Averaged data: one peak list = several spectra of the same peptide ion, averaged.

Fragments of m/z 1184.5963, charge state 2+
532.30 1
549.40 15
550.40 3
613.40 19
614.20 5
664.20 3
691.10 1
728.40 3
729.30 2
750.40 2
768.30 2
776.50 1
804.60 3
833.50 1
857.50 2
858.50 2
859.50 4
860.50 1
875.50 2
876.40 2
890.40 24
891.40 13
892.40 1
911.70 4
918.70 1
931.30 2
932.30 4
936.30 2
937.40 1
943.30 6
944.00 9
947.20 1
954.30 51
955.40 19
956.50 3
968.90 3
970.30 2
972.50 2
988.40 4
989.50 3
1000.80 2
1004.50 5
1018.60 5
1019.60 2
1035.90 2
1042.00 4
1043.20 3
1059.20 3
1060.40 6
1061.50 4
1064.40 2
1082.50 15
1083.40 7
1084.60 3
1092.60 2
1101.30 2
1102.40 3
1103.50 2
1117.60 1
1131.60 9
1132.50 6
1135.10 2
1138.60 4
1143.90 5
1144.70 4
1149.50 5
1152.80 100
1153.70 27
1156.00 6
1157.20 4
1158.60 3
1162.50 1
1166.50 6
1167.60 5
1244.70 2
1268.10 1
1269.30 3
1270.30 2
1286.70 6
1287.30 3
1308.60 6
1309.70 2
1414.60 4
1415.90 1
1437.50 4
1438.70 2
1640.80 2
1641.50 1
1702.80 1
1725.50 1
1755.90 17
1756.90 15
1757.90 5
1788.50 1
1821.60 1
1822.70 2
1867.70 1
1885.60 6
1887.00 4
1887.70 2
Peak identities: y5 = 613.40 | y6 +D = 728.40 | y7 +E = 857.50 | y8 +P = 954.30 | y9 +K = 1082.50 | y11 +IL = 1308.60 | y19²⁺ = 1092.60 | b9 = 931.30 | b10 +E = 1060.40 | b12 +IL = 1286.70 | b13 +K = 1414.60 | b15 +PE = 1640.80 | b16 +D = 1755.90 | y8-H2O = 936.30 | y8+i = 955.40 | b10+i = 1061.50 | y9+i = 1083.40 | y11+i = 1309.70 | b16+i = 1756.90
Hits: {"AILANPSTYEILKPEDFGM[+15.9949]SR": "99%"}
Theoretical neutral mass: 2367.1780 Da
Bond coverage: 8 of 20
Taxon: Schizosaccharomyces pombe
Stretches of unproven order: A1-I2, L3-Y9, F17-R21

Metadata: Biological source: Schizosaccharomyces pombe. These are CID spectra. Fragment masses are of low resolution, good to about 0.5 m/z.